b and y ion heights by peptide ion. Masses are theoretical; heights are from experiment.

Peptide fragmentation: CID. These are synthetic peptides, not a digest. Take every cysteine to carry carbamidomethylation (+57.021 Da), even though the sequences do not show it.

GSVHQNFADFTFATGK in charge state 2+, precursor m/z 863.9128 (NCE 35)
305.182(9) <y3>
376.219(10) <y4>
381.188(15) <b4>
421.201(1) <b8^2+>
478.715(1) <b9^2+>
479.237(2) <y9^2+>
509.247(19) <b5>
523.287(14) <y5>
552.249(2) <b10^2+>
602.773(3) <b11^2+>
623.290(12) <b6>
624.335(18) <y6>
673.822(3) <y12^2+>
676.307(3) <b12^2+>
711.826(1) <b13^2+>
742.352(100) <y13^2+>
762.349(5) <b14^2+>
770.358(20) <b7>
771.404(50) <y7>
790.860(3) <b15^2+>
791.886(10) <y14^2+>
835.402(14) <y15^2+>
841.395(23) <b8>
886.430(17) <y8>
956.422(31) <b9>
957.468(45) <y9>
1103.490(12) <b10>
1104.536(35) <y10>
1204.538(8) <b11>
1218.579(57) <y11>
1346.638(32) <y12>
1351.607(11) <b12>
1422.644(15) <b13>
1483.696(4) <y13>
1523.691(7) <b14>
1580.713(3) <b15>
1582.765(1) <y14>

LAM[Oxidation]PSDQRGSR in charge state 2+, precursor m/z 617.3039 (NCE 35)
175.119(1) <y1>
185.128(1) <b2>
262.151(1) <y2>
302.170(17) <y5^2+>
319.172(6) <y3>
332.164(15) <b3>
359.683(2) <y6^2+>
403.199(1) <y7^2+>
429.217(4) <b4>
451.726(17) <y8^2+>
458.221(1) <b8^2+>
475.274(2) <y4>
516.249(4) <b5>
525.243(11) <y9^2+>
530.248(3) <b10^2+>
560.762(3) <y10^2+>
603.332(100) <y5>
631.276(20) <b6>
718.359(3) <y6>
759.334(1) <b7>
805.391(1) <y7>
902.444(6) <y8>
915.435(2) <b8>
972.457(1) <b9>
1059.489(5) <b10>

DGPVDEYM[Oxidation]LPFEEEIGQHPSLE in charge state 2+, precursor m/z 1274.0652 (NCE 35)
369.177(1) <b4>
445.229(3) <y4>
484.204(1) <b5>
582.288(4) <y5>
613.246(2) <b6>
634.294(1) <y11^2+>
710.347(1) <y6>
756.354(1) <y13^2+>
767.368(17) <y7>
776.310(3) <b7>
880.452(8) <y8>
886.414(1) <y15^2+>
923.345(8) <b8>
967.946(1) <y16^2+>
1009.495(9) <y9>
1036.429(33) <b9>
1051.954(1) <b18^2+>
1089.980(1) <y18^2+>
1100.481(1) <b19^2+>
1133.482(1) <b10>
1138.537(12) <y10>
1139.515(7) <y19^2+>
1143.997(1) <b20^2+>
1188.041(9) <y20^2+>
1200.539(7) <b21^2+>
1216.552(9) <y21^2+>
1280.550(1) <b11>
1409.593(3) <b12>
1414.649(4) <y12>
1511.701(100) <y13>
1538.635(2) <b13>
1624.785(19) <y14>
1667.678(2) <b14>
1771.821(8) <y15>
1780.762(7) <b15>
1837.784(1) <b16>
1934.884(6) <y16>
1965.842(2) <b17>

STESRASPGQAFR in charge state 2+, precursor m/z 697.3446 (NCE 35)
318.130(1) <b3>
322.187(2) <y2>
338.182(2) <y6^2+>
360.170(1) <b7^2+>
381.698(1) <y7^2+>
393.224(3) <y3>
405.162(1) <b4>
417.217(1) <y8^2+>
437.207(1) <b9^2+>
495.267(2) <y9^2+>
501.236(2) <b10^2+>
521.283(2) <y4>
536.755(2) <b11^2+>
538.783(100) <y10^2+>
561.263(9) <b5>
578.305(3) <y5>
603.305(3) <y11^2+>
610.289(1) <b12^2+>
632.300(5) <b6>
653.829(3) <y12^2+>
675.357(43) <y6>
719.332(11) <b7>
762.389(16) <y7>
816.385(2) <b8>
833.426(25) <y8>
873.406(2) <b9>
989.528(1) <y9>
1001.465(7) <b10>
1072.502(7) <b11>
1076.560(1) <y10>
1205.602(1) <y11>
1219.570(9) <b12>

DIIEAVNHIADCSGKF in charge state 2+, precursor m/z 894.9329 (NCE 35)
294.181(3) <y2>
342.202(8) <b3>
351.203(8) <y3>
438.235(8) <y4>
446.730(1) <b8^2+>
449.210(1) <y8^2+>
471.245(11) <b4>
503.272(1) <b9^2+>
538.790(3) <b10^2+>
542.282(23) <b5>
574.761(3) <y10^2+>
596.304(4) <b11^2+>
598.265(67) <y5>
624.296(4) <y11^2+>
641.350(14) <b6>
659.814(24) <y12^2+>
676.319(1) <b12^2+>
713.292(46) <y6>
724.335(34) <y13^2+>
748.346(5) <b14^2+>
755.393(5) <b7>
780.877(37) <y14^2+>
784.329(63) <y7>
812.393(8) <b15^2+>
837.419(21) <y15^2+>
892.452(1) <b8>
897.413(1) <y8>
1005.536(59) <b9>
1034.472(47) <y9>
1076.573(61) <b10>
1148.515(78) <y10>
1191.600(100) <b11>
1247.584(35) <y11>
1318.621(31) <y12>
1351.631(27) <b12>
1438.663(20) <b13>
1447.663(21) <y13>
1495.685(24) <b14>
1560.748(4) <y14>
1623.780(2) <b15>
1673.832(1) <y15>